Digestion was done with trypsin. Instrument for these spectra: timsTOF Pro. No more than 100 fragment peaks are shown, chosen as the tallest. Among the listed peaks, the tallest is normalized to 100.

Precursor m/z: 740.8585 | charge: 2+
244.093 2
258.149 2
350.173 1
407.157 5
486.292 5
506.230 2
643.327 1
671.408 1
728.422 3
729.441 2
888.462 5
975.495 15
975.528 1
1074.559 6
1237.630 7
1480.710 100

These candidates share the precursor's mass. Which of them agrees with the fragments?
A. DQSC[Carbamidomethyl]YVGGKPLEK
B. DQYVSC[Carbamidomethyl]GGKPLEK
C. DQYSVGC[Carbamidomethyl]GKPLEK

Option B: DQYVSC[Carbamidomethyl]GGKPLEK. b and y ions matched: 5 for A, 10 for B and 7 for C.

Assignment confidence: secure, 99%
Fragment annotation: 486.29 y4, 671.41 y6, 728.42 y7, 888.46 y8, 975.50 y9, 1074.56 y10, 1237.63 y11, 244.09 b2, 407.16 b3, 506.23 b4, 258.15 y2-H2O, 1480.71 p, 350.17 int YVS